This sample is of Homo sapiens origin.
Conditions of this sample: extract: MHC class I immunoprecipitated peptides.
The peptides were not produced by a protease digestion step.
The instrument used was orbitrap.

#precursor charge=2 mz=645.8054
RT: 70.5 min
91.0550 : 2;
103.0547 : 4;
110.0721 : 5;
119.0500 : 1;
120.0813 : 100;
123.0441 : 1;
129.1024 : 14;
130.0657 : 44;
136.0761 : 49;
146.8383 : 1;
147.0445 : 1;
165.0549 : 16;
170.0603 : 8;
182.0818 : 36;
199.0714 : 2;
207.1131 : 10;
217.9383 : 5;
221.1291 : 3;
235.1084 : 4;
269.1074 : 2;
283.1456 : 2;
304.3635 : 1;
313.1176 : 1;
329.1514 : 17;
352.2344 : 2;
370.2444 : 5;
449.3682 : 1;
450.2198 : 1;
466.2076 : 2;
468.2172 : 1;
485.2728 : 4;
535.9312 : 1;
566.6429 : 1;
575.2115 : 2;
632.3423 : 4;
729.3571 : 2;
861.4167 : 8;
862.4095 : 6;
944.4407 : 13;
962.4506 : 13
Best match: KIQDFNDTFY
Assignment confidence: high
Mods: none; Elemental formula: C60H83N13O19; Monoisotopic mass: 1289.5928 Da; Mass error: +2.7 ppm; Intensity explained: 64%; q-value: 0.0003; Organism: Homo sapiens; Observed mass: 1289.596 Da; Order not fixed by the main ion series: K1-Q3, N6-D7
Interpreted peaks: {"120.08": "Imm-F", "136.08": "Imm-Y", "182.08": "y1", "329.15": "y2", "962.45": "b8", "944.44": "b8-H2O", "861.42": "b7", "370.24": "b3", "632.34": "b5", "485.27": "b4", "729.36": "b6-NH3", "352.23": "b3-H2O"}